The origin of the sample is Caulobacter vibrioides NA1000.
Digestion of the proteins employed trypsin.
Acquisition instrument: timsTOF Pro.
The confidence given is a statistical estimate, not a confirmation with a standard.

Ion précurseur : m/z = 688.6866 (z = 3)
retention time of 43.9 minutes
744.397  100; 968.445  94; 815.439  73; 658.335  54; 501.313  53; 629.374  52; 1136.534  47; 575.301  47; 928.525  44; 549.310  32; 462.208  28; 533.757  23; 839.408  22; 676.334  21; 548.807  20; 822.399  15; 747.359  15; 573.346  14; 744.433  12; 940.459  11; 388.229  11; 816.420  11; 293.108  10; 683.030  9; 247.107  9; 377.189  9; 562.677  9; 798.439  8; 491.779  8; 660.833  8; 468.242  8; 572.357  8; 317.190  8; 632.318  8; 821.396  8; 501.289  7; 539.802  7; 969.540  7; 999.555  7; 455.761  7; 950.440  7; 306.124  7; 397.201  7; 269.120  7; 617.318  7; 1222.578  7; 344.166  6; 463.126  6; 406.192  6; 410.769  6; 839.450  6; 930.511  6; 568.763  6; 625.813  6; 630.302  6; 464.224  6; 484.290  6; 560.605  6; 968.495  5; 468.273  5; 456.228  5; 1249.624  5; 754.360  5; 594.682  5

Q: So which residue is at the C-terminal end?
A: The residue is arginine (R).

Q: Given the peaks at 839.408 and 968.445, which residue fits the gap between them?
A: The gap comes to 129.037. The residue that fits is glutamate (E), residue mass 129.043.

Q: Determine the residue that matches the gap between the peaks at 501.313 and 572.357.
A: The spacing of 71.044 matches alanine (A), whose residue mass is 71.037.

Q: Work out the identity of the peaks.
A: 306.124 [b3] | 317.190 [y3] | 388.229 [y4] | 455.761 [y10-H2O(2+)] | 462.208 [b5] | 468.242 [int. PALAD] | 484.290 [y5-NH3] | 501.313 [y5] | 539.802 [y12-H2O(2+)] | 548.807 [y12(2+)] | 568.763 [b11(2+)] | 572.357 [y6] | 575.301 [b6] | 629.374 [y7] | 658.335 [b7-H2O] | 660.833 [b13(2+)] | 676.334 [b7] | 744.397 [y8] | 815.439 [y9] | 821.396 [b8-H2O] | 839.408 [b8] | 928.525 [y10] | 950.440 [b9-H2O] | 968.445 [b9] | 968.495 [y20-NH3(2+)] | 999.555 [y11] | 1136.534 [b11] | 1249.624 [b12]

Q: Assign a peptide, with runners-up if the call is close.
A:
#1 [-17.0265]-QGHVGLTYEPALADGALAAAR [firm]